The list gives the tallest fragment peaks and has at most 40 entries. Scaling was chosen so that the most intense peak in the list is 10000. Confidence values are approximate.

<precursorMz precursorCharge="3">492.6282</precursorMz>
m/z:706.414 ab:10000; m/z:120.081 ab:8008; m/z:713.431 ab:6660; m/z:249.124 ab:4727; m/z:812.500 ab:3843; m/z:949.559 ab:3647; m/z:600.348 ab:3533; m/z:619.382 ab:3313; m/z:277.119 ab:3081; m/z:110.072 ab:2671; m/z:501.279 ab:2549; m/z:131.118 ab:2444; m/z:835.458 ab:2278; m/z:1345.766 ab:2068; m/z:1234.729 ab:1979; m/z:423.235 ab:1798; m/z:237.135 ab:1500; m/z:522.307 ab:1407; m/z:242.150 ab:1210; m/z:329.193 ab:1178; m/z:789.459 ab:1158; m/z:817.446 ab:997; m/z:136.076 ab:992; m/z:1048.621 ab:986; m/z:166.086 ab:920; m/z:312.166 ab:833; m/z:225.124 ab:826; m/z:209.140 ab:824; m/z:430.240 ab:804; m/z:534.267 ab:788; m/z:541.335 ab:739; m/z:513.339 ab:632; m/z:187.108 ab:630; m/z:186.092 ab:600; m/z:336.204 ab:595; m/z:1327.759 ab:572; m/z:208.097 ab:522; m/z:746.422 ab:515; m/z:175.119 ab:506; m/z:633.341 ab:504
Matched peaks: {"y7": 713.431, "y8": 812.500, "y9": 949.559, "y6": 600.348, "immonium H": 110.072, "y5": 501.279, "y13-NH3": 1345.766, "y12": 1234.729, "int SVVH": 423.235, "int VH": 237.135, "b2": 242.150, "y3": 329.193, "y10": 1048.621, "y3-NH3": 312.166, "b2-NH3": 225.124, "int VH-CO": 209.140, "y4": 430.240, "int SV": 187.108, "int VVH": 336.204, "b7-NH3": 746.422, "y1": 175.119}
Rank 1: LQSVVHVLVATPGR (very high)
PTMs: none; Formula: C66H114N20O18; Matched intensity: 47%; Cleavages seen: 10 of 13; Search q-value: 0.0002; Species: Trypanosoma brucei; Precursor neutral mass: 1474.863 Da

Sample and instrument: The sample was sourced from Trypanosoma brucei. Sample conditions: material: cells; time: bloodstream form. Digestion protease: trypsin. Data were collected on Q Exactive. The software merged each recognised isotope cluster into one peak at charge 1.